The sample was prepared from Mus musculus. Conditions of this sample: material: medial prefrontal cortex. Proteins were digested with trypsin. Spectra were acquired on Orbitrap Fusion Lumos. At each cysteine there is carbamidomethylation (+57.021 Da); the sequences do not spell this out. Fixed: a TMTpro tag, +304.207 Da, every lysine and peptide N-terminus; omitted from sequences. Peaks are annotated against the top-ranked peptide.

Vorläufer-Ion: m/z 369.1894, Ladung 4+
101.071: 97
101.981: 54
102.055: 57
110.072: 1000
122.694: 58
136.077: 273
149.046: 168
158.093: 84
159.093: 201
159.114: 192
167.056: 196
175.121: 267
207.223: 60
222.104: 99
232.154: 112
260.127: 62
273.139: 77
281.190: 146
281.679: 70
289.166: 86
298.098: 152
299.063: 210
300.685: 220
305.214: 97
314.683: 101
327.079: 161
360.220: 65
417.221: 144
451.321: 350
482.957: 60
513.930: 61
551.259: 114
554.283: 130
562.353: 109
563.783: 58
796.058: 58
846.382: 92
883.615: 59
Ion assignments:
Q immonium: 101.07
E immonium: 102.06
H immonium: 110.07
Y immonium: 136.08
y1-NH3: 158.09
W immonium: 159.09
y1: 175.12
y2: 289.17
cleaved tag: 305.21
b2^2: 314.68
y3: 417.22
y4: 554.28
y6: 846.38
Potential peptides:
1) WHYEHQNR - 0.99
Formula: C60[13C]7H93N19[15N]2O17
Bonds covered: 5 of 7
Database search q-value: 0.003
Protein: Neurobeachin (Nbea, Q9EPN1)
Location: 2928-2935
Species: Mus musculus
Precursor neutral mass: 1472.728 Da
Stretches of unproven order: W1-H2, Y3-E4